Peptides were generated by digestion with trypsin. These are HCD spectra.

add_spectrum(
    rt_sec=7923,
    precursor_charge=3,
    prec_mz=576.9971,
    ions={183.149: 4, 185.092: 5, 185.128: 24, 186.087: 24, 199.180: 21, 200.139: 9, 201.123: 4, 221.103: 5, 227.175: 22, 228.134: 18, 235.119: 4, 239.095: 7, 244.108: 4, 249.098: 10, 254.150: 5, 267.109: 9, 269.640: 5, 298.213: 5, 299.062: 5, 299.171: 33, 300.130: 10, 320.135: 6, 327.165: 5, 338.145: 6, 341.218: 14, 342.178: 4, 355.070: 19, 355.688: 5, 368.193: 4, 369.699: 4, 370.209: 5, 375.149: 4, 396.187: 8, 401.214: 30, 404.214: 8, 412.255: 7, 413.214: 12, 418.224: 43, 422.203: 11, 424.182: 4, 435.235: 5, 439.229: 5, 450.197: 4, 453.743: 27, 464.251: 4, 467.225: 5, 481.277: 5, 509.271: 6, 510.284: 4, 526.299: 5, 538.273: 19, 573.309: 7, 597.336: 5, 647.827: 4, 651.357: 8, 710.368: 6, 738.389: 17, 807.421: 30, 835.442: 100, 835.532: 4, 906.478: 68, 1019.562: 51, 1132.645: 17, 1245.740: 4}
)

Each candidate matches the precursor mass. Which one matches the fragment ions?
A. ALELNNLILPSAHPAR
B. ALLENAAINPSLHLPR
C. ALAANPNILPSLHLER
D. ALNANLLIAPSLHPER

D, namely ALNANLLIAPSLHPER. In terms of matched b and y ions, the counts are 3 for A, 2 for B, 1 for C and 18 for D.

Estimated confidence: 99%
Matched peaks: 185.092 -> internal PS, 185.128 -> b2, 186.087 -> internal NA, 199.180 -> internal LL-CO, 200.139 -> internal LN-CO, 201.123 -> internal SL, 227.175 -> internal LL, 228.134 -> internal LN, 235.119 -> internal HP, 269.640 -> y4++, 298.213 -> internal LIA, 299.171 -> b3, 300.130 -> internal NAN, 341.218 -> internal NLL, 369.699 -> y6++, 370.209 -> b4, 401.214 -> y3, 412.255 -> internal ANLL, 413.214 -> internal LNAN, 418.224 -> y7++, 435.235 -> internal PSLH, 453.743 -> y8++, 467.225 -> b5-NH3, 510.284 -> y9++, 538.273 -> y4, 597.336 -> b6, 651.357 -> y5, 738.389 -> y6, 835.442 -> y7, 906.478 -> y8, 1019.562 -> y9, 1132.645 -> y10, 1245.740 -> y11